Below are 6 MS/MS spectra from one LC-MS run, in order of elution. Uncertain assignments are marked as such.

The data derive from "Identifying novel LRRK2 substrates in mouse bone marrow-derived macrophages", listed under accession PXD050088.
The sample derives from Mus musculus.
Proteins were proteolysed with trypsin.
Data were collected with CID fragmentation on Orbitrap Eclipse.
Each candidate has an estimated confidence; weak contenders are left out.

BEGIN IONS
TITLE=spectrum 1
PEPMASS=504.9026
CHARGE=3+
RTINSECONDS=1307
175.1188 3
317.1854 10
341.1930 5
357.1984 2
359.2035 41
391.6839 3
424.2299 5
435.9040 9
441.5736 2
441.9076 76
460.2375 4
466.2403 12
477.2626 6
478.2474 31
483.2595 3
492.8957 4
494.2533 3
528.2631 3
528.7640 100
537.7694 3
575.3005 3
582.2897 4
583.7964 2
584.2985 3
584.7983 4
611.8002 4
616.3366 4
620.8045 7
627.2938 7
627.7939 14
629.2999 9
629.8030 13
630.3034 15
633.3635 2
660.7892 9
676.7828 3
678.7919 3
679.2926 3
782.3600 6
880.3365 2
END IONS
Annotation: y1 +R at 175.1188, y3 +PS at 359.2035, y7 at 880.3365, b2 +[+304.2071]-GD at 477.2626, b3 +R at 633.3635, b3^2+ at 317.1854, b6^2+ +PPC[+57.0215] at 494.2533, y3-H2O at 341.1930, y7-H3PO4 at 782.3600, y7-H3PO4^2+ at 391.6839, b3-NH3 at 616.3366, b4-NH3^2+ at 357.1984, b7-H3PO4^2+ at 528.7640, b9-H3PO4^2+ at 620.8045, b9-H2O^2+ at 660.7892, internal DRPP at 466.2403
Likeliest peptide: [+304.2071]-GDRPPC[+57.0215]S[+79.9663]PSR [near certain]
Modifications: a TMTpro tag on the N-terminus, carbamidomethylation on C6 and phosphorylation on S7 | Chemical formula: C52[13C]7H99N18[15N]2O22PS | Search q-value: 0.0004 | Measured neutral mass: 1511.686 Da

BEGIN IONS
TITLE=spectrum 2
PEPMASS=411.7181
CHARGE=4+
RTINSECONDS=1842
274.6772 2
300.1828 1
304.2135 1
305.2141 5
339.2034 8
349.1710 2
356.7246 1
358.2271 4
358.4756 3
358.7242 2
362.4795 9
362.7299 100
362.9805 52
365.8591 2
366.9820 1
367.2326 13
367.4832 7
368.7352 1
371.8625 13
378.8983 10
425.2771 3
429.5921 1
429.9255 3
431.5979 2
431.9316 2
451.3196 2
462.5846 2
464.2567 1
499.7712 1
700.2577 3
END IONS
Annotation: y1 +K[+304.2071] at 451.3196, y2^2+ +R at 304.2135, y3^2+ +E at 368.7352, y4^2+ +L at 425.2771, y5-H2O^2+ at 499.7712, b3-H3PO4^2+ at 349.1710, cleaved tag at 305.2141
Likeliest peptide: [+304.2071]-S[+79.9663]RS[+79.9663]LERK[+304.2071] [very likely]
Modifications: a TMTpro tag on the N-terminus, phosphorylation on S1, phosphorylation on S3 and a TMTpro tag on K7 | Chemical formula: C51[13C]14H118N16[15N]4O24P2 | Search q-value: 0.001 | Measured neutral mass: 1642.843 Da

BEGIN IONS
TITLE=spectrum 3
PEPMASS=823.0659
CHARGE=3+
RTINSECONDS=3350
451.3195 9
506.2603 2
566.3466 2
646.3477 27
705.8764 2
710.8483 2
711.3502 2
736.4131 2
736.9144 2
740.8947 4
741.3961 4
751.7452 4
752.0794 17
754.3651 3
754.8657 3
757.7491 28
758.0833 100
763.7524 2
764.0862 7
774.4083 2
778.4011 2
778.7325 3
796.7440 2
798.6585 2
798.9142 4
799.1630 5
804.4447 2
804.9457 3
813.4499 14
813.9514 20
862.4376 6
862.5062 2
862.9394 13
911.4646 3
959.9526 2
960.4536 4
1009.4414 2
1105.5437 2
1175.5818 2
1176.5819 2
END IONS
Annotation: y1 +K[+304.2071] at 451.3195, y2 +D at 566.3466, y5 +APQ at 862.5062, y13^2+ at 862.4376, y11-H3PO4^2+ at 736.4131, y13-H3PO4^2+ at 813.4499, b4-H3PO4 at 646.3477, b11-H3PO4^2+ at 710.8483, b12-H3PO4^2+ at 754.3651, b16-H3PO4^2+ at 959.9526, b11-H3PO4^2+ 13C at 711.3502, y11-H3PO4^2+ 13C at 736.9144, b12-H3PO4^2+ 13C at 754.8657, y13-H3PO4^2+ 13C at 813.9514, b16-H3PO4^2+ 13C at 960.4536
Likeliest peptide: [+304.2071]-NTGS[+79.9663]PGPSRS[+79.9663]LSAPQDK[+304.2071] [toss-up]; else [+304.2071]-NTGS[+79.9663]PGPS[+79.9663]RSLSAPQDK[+304.2071] [long shot]; else [+304.2071]-NTGS[+79.9663]PGPSRSLS[+79.9663]APQDK[+304.2071] [long shot]
Measured neutral mass: 2466.176 Da

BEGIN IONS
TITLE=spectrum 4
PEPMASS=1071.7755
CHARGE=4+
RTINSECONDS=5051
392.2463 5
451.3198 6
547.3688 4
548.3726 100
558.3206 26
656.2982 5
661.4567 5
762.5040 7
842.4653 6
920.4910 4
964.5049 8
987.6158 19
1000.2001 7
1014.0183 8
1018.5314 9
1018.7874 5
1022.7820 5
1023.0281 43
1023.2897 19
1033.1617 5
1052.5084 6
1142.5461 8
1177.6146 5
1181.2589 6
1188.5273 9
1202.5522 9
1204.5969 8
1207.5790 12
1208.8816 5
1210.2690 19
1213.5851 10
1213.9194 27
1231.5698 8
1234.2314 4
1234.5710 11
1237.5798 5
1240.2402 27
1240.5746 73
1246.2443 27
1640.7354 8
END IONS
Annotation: y1 +K[+304.2071] at 451.3198, y2 +P at 548.3726, y3 +I at 661.4567, y4 +T at 762.5040, y7 +PGA at 987.6158, y15^2+ at 842.4653, y24^3+ at 920.4910, y27^3+ +PAA at 1000.2001, y33^3+ at 1210.2690, b1 +[+304.2071]-S at 392.2463, b3 +PS[+79.9663] at 656.2982, b34^3+ at 1246.2443, b3-H3PO4 at 558.3206, b7-H3PO4 at 964.5049, b9-H3PO4 at 1188.5273, b29-NH3^2+ at 1640.7354
Likeliest peptide: [+304.2071]-SPS[+79.9663]PPPDGS[+79.9663]PAATPEIRVNHEPEPASGASPGATIPK[+304.2071] [likely]; else [+304.2071]-SPS[+79.9663]PPPDGSPAATPEIRVNHEPEPASGAS[+79.9663]PGATIPK[+304.2071] [long shot]; else [+304.2071]-SPS[+79.9663]PPPDGSPAAT[+79.9663]PEIRVNHEPEPASGASPGATIPK[+304.2071] [long shot]
Measured neutral mass: 4283.073 Da

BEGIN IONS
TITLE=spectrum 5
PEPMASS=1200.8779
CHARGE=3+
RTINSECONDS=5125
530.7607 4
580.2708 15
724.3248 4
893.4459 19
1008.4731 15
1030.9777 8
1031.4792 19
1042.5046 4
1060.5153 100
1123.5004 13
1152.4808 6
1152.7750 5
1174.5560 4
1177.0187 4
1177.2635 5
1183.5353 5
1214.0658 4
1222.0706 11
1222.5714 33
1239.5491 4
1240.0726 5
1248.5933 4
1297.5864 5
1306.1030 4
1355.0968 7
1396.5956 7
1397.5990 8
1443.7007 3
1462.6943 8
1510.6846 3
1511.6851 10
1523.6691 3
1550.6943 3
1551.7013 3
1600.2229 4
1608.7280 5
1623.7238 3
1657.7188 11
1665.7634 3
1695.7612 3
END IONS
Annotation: y7 at 893.4459, y8 +D at 1008.4731, y9 +D at 1123.5004, y12 +SAD at 1396.5956, y14 +NL at 1623.7238, y19^2+ at 1030.9777, y23^2+ at 1222.0706, b2 +[+304.2071]-C[+57.0215]D at 580.2708, b4 +GS at 724.3248, b7-H3PO4 at 1060.5153, b7-H3PO4^2+ at 530.7607, y12 13C at 1397.5990
Likeliest peptide: [+304.2071]-C[+57.0215]DGSPRT[+79.9663]PPSTPPATANLSADDDFQNTDLR [likely]; else [+304.2071]-C[+57.0215]DGS[+79.9663]PRTPPSTPPATANLSADDDFQNTDLR [long shot]
Measured neutral mass: 3599.612 Da

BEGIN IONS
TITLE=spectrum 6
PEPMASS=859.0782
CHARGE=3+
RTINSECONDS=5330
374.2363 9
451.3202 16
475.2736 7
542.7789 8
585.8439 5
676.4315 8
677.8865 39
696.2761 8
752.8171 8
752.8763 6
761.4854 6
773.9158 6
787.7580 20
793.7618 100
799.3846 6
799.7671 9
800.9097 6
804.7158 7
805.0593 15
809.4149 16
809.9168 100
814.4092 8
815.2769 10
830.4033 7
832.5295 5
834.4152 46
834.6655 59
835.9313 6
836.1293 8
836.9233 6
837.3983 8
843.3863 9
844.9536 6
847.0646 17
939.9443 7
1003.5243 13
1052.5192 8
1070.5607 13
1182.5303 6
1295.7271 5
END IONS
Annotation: y4 at 475.2736, y10 at 1182.5303, y21^2+ at 1052.5192, y10-H3PO4^2+ at 542.7789, y21-H3PO4^2+ at 1003.5243, b12-H3PO4 at 1295.7271
Likeliest peptide: [+304.2071]-S[+79.9663]PSGGAAGPLLTPSQS[+79.9663]LDGSRR [long shot]; else [+304.2071]-S[+79.9663]PSGGAAGPLLTPS[+79.9663]QSLDGSRR [long shot]
Measured neutral mass: 2574.213 Da